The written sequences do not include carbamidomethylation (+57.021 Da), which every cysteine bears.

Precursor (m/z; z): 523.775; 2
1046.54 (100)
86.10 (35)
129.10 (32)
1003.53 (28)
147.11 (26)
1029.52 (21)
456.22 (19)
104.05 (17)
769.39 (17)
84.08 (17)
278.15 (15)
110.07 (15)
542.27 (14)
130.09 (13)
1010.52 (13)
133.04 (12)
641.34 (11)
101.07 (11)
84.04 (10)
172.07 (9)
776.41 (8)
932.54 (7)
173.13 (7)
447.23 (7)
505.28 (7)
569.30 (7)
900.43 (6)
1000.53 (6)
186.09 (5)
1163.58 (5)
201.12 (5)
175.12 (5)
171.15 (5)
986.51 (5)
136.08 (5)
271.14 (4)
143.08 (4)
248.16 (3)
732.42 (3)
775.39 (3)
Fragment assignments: imm. Q-NH3 (84.04); imm. K-NH3 (84.08); imm. Q (101.07); imm. M (104.05); y1-H2O (129.10); y1-NH3 (130.09); y1 (147.11); b1 (172.07); y2 (278.15); y4 (505.28); b4 (542.27); b5 (641.34); b6 (769.39); b7 (900.43); parent (1046.54)
Potential peptides:
- [Carbamyl]-QRVDVQMK | 85%
- anything else | 15%
Modifications: carbamylation on the N-terminus
Elemental formula: C42H75N15O14S
Share of listed intensity explained: 56%
Cleavages seen: 5 of 7
Protein: Vitellogenin (NEMVEDRAFT_v1g205229, A7S177)
Taxon: Nematostella vectensis
Residues the ladder does not order: R2-D4

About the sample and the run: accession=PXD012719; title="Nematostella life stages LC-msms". Species: Nematostella vectensis. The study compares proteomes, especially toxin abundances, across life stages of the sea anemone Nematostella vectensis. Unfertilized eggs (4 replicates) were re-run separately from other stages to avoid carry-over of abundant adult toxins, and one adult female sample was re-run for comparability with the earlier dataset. Proteins were digested with trypsin. Acquisition instrument: Q Exactive. Processing: isotope clusters collapsed and converted to charge 1; other peaks left as measured.